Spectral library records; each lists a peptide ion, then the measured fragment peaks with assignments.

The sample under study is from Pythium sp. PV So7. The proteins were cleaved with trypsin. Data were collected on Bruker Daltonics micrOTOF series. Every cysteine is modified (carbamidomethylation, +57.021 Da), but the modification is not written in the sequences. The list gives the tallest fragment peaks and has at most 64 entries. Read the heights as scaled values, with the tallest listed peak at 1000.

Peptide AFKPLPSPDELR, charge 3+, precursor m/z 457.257
(339.234, 42) | (395.227, 23) = int(PLPS) | (399.226, 29) | (417.239, 138) = y3 | (424.003, 17) | (429.206, 22) | (444.264, 54) = b4 | (451.257, 60) = precursor-H2O+++ |
(460.256, 48) | (467.359, 34) | (500.232, 19) | (503.271, 23) = y9-H2O++ | (514.292, 65) | (523.323, 39) | (529.356, 30) | (531.290, 34) |
(532.272, 297) = y4 | (539.332, 22) = b5-H2O | (542.276, 25) | (557.342, 375) = b5 | (567.166, 28) | (578.237, 148) | (587.203, 34) | (612.310, 55) = y5-NH3 |
(626.411, 79) | (629.324, 1000) = y5 | (640.854, 18) = y11-H2O++ | (654.407, 33) = b6 | (677.314, 46) | (698.364, 17) | (716.358, 247) = y6 | (723.413, 29) = b7-H2O |
(726.346, 89) | (741.429, 80) = b7 | (748.344, 21) | (750.491, 58) | (795.401, 78) = y7-H2O | (813.414, 227) = y7 | (822.931, 82) | (1023.546, 46) = y9 |
(1133.628, 151) = y10-H2O | (1151.655, 113) = y10
Est. probability: 99%

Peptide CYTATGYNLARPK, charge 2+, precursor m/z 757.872
(324.104, 17) = b2 | (407.133, 13) = b3-H2O | (425.144, 18) = b3 | (431.993, 14) | (478.173, 15) = b4-H2O | (655.093, 12) | (698.426, 15) = y6 | (726.739, 21) |
(861.487, 11) = y7 | (918.516, 56) = y8 | (1019.559, 76) = y9 | (1090.597, 28) = y10 | (1191.650, 90) = y11 | (1203.184, 12) | (1458.705, 57) | (1496.727, 114) |
(1514.742, 1000) = precursor
Est. probability: 99%

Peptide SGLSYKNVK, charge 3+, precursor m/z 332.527
(360.227, 400) = y3 | (406.206, 386) = int(YKN) | (471.309, 164) | (475.229, 198) | (488.323, 769) = y4 | (493.237, 708) = int(SYKN) | (576.267, 155) | (592.307, 200) |
(651.376, 314) = y5 | (663.343, 402) | (738.412, 1000) = y6
Est. probability: 90%